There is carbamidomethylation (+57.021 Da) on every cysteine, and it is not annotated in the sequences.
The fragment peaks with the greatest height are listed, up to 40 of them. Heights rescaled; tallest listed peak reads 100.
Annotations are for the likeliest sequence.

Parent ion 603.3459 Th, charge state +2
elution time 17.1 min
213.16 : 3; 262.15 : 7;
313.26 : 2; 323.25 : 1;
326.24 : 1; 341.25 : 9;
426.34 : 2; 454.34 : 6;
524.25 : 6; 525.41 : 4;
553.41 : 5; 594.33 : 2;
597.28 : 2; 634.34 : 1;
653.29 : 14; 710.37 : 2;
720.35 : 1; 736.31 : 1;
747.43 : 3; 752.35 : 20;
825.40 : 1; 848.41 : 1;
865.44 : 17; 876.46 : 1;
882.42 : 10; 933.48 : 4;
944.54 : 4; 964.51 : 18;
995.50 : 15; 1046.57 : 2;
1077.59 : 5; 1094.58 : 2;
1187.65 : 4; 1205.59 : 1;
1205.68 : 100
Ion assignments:
262.15 y(2) +SR
524.25 y(4) +FD
653.29 y(5) +E
752.35 y(6) +V
865.44 y(7) +L
964.51 y(8) +V
1077.59 y(9) +L
341.25 b(3) +KLV
454.34 b(4) +L
553.41 b(5) +V
944.54 b(8) +EFD
848.41 y(7)-NH3
426.34 a(4)
525.41 a(5)
1205.68 prec
Best match: KLVLVEFDSR
Conf.: 99%
Runners-up: none
Molecular formula: C55H92N14O16 | Precursor error: -3.6 ppm | Share of listed intensity explained: 78% | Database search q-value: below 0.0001 | Species: Akkermansia muciniphila | Order taken from the database: F7-D8, S9-R10
Another precursor seems to contribute: IVLGDISYAEK, charge 2, m/z 604.33; its peaks: b(2) 213.16, b(3) 326.24, y(5) 597.28, y(6) 710.37, y(7) 825.40, y(8) 882.42, y(9) 995.50

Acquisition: organism=Akkermansia muciniphila ATCC BAA-835. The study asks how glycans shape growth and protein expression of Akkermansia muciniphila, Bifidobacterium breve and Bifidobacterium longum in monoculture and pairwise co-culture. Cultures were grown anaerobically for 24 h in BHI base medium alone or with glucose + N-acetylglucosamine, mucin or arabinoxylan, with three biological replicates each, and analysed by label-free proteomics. The sample: strain: ATCC BAA-835; treatment: monoculture; medium: BHI base medium; material: cell pellet; time: 24 h. Protein cleavage by trypsin. The mass spectrometer was timsTOF Pro.